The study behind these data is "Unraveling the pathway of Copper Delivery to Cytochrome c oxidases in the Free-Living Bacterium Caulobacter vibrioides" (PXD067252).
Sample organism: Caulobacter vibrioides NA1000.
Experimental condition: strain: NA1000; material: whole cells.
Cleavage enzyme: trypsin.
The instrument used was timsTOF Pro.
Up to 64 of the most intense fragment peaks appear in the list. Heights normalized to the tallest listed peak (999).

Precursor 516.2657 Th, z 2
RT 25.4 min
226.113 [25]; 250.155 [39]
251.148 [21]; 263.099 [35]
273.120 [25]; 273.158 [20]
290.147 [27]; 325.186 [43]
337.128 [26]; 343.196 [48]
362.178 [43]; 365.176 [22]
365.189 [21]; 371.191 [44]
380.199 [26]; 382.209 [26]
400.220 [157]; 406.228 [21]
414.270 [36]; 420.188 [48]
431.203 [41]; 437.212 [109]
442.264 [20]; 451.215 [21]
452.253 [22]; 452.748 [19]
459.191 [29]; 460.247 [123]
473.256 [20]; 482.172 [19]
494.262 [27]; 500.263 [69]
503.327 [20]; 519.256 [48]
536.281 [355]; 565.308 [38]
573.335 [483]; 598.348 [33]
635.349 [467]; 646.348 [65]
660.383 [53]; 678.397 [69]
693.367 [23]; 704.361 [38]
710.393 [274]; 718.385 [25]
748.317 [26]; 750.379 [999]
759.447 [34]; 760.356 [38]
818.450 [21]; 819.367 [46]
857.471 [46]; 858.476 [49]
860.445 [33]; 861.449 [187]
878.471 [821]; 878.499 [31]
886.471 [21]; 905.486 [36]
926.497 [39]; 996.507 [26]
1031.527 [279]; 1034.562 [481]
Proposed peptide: SSFHLEGVR
Probability correct: 95%
Mods: none; Elemental formula: C45H70N14O14; Calculated monoisotopic mass: 1030.5196 Da; Backbone bonds with an ion: 4 of 8; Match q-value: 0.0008; Measured neutral mass: 1030.517 Da
Ion assignments:
226.113 [25] n/a; 250.155 [39] n/a
251.148 [21] n/a; 263.099 [35] n/a
273.120 [25] n/a; 273.158 [20] n/a
290.147 [27] n/a; 325.186 [43] n/a
337.128 [26] n/a; 343.196 [48] n/a
362.178 [43] n/a; 365.176 [22] n/a
365.189 [21] n/a; 371.191 [44] n/a
380.199 [26] n/a; 382.209 [26] n/a
400.220 [157] n/a; 406.228 [21] n/a
414.270 [36] n/a; 420.188 [48] n/a
431.203 [41] a4; 437.212 [109] n/a
442.264 [20] n/a; 451.215 [21] n/a
452.253 [22] n/a; 452.748 [19] n/a
459.191 [29] b4; 460.247 [123] y4
473.256 [20] n/a; 482.172 [19] n/a
494.262 [27] n/a; 500.263 [69] n/a
503.327 [20] n/a; 519.256 [48] n/a
536.281 [355] n/a; 565.308 [38] n/a
573.335 [483] y5; 598.348 [33] n/a
635.349 [467] n/a; 646.348 [65] n/a
660.383 [53] n/a; 678.397 [69] n/a
693.367 [23] y6-17; 704.361 [38] n/a
710.393 [274] y6; 718.385 [25] n/a
748.317 [26] n/a; 750.379 [999] n/a
759.447 [34] n/a; 760.356 [38] n/a
818.450 [21] n/a; 819.367 [46] n/a
857.471 [46] y7; 858.476 [49] y7 M+1
860.445 [33] n/a; 861.449 [187] n/a
878.471 [821] n/a; 878.499 [31] n/a
886.471 [21] n/a; 905.486 [36] n/a
926.497 [39] y8-18; 996.507 [26] n/a
1031.527 [279] precursor; 1034.562 [481] n/a